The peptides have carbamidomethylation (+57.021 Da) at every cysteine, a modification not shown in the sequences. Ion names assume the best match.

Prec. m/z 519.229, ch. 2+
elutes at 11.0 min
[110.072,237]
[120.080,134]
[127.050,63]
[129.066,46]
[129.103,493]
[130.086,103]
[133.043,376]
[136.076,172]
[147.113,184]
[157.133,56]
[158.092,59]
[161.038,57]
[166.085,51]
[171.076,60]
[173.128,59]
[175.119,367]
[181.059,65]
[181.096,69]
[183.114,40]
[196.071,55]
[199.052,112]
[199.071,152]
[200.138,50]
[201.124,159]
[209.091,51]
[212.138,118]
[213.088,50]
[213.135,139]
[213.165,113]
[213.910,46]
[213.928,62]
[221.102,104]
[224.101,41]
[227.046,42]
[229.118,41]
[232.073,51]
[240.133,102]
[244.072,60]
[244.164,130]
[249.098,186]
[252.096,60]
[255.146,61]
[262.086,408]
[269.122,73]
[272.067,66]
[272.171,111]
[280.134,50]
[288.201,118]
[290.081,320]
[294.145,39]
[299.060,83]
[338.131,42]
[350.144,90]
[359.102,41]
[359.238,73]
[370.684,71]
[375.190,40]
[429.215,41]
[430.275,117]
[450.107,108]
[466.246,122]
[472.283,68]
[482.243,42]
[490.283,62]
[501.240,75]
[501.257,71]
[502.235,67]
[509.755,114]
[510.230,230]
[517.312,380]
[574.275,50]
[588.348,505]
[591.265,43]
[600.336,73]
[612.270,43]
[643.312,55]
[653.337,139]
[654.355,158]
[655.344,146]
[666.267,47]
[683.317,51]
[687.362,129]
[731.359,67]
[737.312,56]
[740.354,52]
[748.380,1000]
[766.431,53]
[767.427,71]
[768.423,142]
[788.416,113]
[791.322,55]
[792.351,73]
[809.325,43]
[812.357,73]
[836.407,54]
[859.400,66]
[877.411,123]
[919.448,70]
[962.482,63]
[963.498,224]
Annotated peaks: 175.119 y1; 288.201 y2; 359.238 y3; 430.275 y4; 517.312 y5; 588.348 y6; 748.380 y7; 877.411 y8; 290.081 b2; 450.107 b3; 158.092 y1-NH3; 731.359 y7-NH3; 859.400 y8-H2O; 272.067 b2-H2O; 133.043 a1; 262.086 a2; 510.230 precursor-H2O++
Best match: CECASAALR [confident, 99%]
Elemental formula: C39H68N14O15S2
Calculated monoisotopic mass: 1036.4430 Da
Backbone bonds with an ion: 8 of 8
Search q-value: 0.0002
Organism: Danio rerio

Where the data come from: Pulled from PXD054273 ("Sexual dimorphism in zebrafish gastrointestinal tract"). Origin (species): Danio rerio. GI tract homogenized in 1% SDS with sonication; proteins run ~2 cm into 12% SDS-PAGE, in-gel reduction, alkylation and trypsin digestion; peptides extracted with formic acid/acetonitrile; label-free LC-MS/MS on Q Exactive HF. Digestion was done with trypsin. Data were collected with HCD fragmentation on Q Exactive HF.